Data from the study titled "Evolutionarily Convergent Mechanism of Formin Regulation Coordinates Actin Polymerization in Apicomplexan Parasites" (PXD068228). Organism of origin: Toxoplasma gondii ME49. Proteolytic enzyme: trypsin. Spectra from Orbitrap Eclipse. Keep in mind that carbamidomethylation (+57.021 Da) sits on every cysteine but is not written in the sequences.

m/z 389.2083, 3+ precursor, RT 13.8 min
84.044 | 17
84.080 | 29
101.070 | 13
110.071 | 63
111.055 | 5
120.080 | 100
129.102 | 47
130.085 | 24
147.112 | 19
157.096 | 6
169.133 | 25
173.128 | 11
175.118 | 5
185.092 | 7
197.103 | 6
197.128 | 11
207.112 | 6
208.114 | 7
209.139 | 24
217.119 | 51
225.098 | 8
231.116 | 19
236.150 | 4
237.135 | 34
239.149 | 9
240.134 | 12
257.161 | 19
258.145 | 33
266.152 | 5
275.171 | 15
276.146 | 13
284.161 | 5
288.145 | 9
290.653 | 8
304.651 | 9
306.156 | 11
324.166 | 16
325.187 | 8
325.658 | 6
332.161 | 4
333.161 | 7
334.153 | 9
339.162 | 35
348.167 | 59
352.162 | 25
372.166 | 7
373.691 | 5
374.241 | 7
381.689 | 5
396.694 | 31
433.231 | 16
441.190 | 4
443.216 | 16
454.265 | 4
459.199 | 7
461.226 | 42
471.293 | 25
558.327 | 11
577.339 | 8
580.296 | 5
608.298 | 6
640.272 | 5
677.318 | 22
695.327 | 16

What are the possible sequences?
#1 HVSHFSPVQK [confident, 99%]

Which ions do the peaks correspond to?
84.044 (Imm-Q-NH3), 84.080 (Imm-K-NH3), 101.070 (Imm-Q), 110.071 (Imm-H), 120.080 (Imm-F), 129.102 (y1-H2O), 130.085 (y1-NH3), 147.112 (y1), 157.096 (internal SP-CO), 169.133 (internal PV-CO), 185.092 (internal SP), 197.103 (internal SH-CO), 197.128 (internal PV), 209.139 (a2), 225.098 (internal SH), 231.116 (b4(2+)), 236.150 (y4(2+)), 237.135 (b2), 257.161 (y2-H2O), 258.145 (y2-NH3), 266.152 (internal SPV-H2O), 275.171 (y2), 284.161 (internal SPV), 304.651 (b5(2+)), 306.156 (b3-H2O), 324.166 (b3), 325.187 (internal PVQ), 332.161 (internal FSP), 339.162 (b6-H2O(2+)), 348.167 (b6(2+)), 372.166 (internal SHF), 374.241 (y3), 396.694 (b7(2+)), 433.231 (a4), 443.216 (b4-H2O), 454.265 (y4-NH3), 459.199 (internal SHFS), 461.226 (b4), 471.293 (y4), 558.327 (y5), 580.296 (a5), 608.298 (b5), 677.318 (b6-H2O), 695.327 (b6)

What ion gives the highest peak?
The annotation at m/z 120.080 is Imm-F, which stands for the immonium ion of phenylalanine.

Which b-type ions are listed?
b2, b3, b4, b5, b6 and b7.

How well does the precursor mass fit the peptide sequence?
theoretical_mz=389.2086; error=-0.8 ppm.

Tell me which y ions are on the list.
y1, y2, y3, y4 and y5.